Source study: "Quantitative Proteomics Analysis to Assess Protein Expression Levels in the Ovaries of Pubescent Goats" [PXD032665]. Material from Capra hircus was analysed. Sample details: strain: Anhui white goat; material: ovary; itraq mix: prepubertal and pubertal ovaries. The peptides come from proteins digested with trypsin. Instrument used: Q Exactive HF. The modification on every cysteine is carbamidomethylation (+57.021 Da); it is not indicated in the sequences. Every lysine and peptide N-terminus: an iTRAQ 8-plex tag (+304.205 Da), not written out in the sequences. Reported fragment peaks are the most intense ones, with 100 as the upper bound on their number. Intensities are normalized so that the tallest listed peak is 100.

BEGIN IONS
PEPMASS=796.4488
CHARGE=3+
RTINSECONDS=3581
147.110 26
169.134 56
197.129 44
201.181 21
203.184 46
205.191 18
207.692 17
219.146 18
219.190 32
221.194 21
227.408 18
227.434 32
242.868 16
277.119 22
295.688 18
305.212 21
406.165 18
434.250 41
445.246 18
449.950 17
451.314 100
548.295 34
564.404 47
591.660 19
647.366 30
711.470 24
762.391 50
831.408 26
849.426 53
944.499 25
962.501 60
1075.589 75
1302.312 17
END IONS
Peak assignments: 451.314 is y1 +K, 564.404 is y2 +L, 711.470 is y3 +F, 434.250 is b1 +E, 548.295 is b2 +N, 647.366 is b3 +V, 762.391 is b4 +N(+0.98), 849.426 is b5 +S, 962.501 is b6 +L, 1075.589 is b7 +L, 831.408 is b5-H2O, 944.499 is b6-H2O, 169.134 is int. PV-CO, 197.129 is int. PV, 277.119 is int. FE, 305.212 is tag ion
Leading candidate: ENVN(+0.98)SLLPVFEEFLK
Certainty: very high, 99%
Monoisotopic mass: 2386.3245 Da; Bond coverage: 10 of 14; Neutral mass: 2386.325 Da; Order not shown by the fragments: P8-E12